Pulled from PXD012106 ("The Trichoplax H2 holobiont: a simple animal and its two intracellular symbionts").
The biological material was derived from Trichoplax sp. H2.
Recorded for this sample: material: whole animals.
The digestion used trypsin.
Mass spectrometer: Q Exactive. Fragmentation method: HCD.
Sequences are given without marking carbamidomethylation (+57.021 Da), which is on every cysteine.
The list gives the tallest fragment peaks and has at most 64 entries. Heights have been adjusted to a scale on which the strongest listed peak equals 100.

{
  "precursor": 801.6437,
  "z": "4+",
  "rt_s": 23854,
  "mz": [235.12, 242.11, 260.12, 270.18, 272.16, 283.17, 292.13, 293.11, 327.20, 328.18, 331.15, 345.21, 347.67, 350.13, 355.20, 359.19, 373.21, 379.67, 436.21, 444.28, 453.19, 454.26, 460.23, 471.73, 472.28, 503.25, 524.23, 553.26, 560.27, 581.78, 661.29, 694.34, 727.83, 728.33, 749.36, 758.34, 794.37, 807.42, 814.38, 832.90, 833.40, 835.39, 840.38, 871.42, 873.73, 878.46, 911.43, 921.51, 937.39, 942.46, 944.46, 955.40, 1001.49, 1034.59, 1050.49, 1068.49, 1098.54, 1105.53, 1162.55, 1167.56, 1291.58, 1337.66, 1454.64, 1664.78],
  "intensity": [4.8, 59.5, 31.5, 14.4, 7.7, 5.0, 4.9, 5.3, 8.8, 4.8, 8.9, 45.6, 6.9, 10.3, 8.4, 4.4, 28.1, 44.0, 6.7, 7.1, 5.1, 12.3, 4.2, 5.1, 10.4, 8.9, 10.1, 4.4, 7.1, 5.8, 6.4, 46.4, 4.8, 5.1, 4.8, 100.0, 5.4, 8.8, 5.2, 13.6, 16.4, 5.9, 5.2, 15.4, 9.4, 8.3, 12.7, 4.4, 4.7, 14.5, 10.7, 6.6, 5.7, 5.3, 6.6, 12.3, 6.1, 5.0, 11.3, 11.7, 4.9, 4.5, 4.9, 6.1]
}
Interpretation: TTGIVLDSGDGVSHTVPIYEGYALPHAMM[Oxidation]R
Probability: 50%
Also possible: TTGIVLDSGDGVSHTVPIYEGYALPHAM[Oxidation]MR 45%
These differ only in where the modification sits.
Source protein: Actin (actin, Q7YTV5)
Matched peaks, assuming the first: 453.19: y_3, 524.23: y_4, 661.29: y_5, 331.15: y_5^2, 758.34: y_6, 379.67: y_6^2, 871.42: y_7, 942.46: y_8, 471.73: y_8^2, 1105.53: y_9, 553.26: y_9^2, 1162.55: y_10, 581.78: y_10^2, 1291.58: y_11, 1454.64: y_12, 727.83: y_12^2, 1664.78: y_14, 832.90: y_14^2, 1001.49: y_17^2, 835.39: y_23^3, 873.73: y_24^3, 911.43: y_25^3, 944.46: y_26^3, 260.12: b_3, 373.21: b_4, 472.28: b_5, 460.23: y_4-64, 694.34: y_6-64, 347.67: y_6-64^2, 807.42: y_7-64, 878.46: y_8-64, 1098.54: y_10-64, 242.11: b_3-18, 355.20: b_4-18, 454.26: b_5-18, 345.21: a_4, 444.28: a_5, 235.12: int. PH, 270.18: int. GIV, 272.16: int. TGI, 292.13: int. GYA, 293.11: int. YE, 328.18: int. VLD, 350.13: int. YEG, 503.25: int. PIYE, 560.27: int. PIYEG, 728.33: y_12^2 isotope, 833.40: y_14^2 isotope